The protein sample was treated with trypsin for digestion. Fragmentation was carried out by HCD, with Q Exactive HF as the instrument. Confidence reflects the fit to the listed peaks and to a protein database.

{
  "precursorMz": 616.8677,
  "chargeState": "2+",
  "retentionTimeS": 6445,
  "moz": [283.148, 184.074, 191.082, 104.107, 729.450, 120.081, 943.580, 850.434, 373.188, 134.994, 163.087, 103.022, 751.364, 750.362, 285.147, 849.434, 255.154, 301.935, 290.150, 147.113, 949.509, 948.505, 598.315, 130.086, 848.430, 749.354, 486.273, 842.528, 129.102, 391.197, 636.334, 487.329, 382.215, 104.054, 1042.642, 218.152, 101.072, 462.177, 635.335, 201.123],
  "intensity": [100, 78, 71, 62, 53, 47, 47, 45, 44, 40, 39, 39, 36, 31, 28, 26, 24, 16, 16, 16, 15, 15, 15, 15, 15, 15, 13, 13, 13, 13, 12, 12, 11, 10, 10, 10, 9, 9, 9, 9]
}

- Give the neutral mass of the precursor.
  Result 1231.721 Da; calc: (m/z − 1.00728) × 2.

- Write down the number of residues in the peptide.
  11 residues long.

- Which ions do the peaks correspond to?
  y1 +K: 147.113
y2 +A: 218.152
y5 +GVL: 487.329
y7 +LE: 729.450
y8 +I: 842.528
y9 +T: 943.580
y10 +V: 1042.642
b1 +[+43.0058]-F: 191.082
b2 +V: 290.150
b3 +T: 391.197
y1-H2O: 129.102
y1-NH3: 130.086
y2-NH3: 201.123
b3-H2O: 373.188
b4-H2O: 486.273
a1: 163.087
imm. F: 120.081

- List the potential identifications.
  [+43.0058]-FVTILEGVLAK
Estimated probability: 90%

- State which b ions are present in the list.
  b1, b2 and b3.